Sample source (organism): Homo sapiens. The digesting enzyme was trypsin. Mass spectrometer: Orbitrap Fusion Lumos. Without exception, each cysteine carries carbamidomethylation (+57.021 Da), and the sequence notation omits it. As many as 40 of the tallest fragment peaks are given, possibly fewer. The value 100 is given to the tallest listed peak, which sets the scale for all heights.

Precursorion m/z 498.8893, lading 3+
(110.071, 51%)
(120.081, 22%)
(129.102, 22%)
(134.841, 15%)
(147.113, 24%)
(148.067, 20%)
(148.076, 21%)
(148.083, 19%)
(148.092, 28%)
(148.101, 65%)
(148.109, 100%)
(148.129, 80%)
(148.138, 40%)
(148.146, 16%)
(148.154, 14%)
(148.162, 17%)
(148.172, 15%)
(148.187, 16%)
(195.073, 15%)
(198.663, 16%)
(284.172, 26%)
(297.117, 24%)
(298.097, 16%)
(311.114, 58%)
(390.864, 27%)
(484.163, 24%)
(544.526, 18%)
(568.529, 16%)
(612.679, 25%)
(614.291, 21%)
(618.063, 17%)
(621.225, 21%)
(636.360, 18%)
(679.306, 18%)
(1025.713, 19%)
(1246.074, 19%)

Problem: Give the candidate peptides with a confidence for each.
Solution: HCADHFLNSEHK
Conf.: 0.99
Lower-ranked matches: none close

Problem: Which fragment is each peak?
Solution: 110.071 -> Imm-H | 120.081 -> Imm-F | 129.102 -> y1-H2O | 147.113 -> y1 | 284.172 -> y2 | 298.097 -> b2 | 311.114 -> b5^2+ | 484.163 -> b4 | 614.291 -> y5 | 621.225 -> b5 | 679.306 -> y11^2+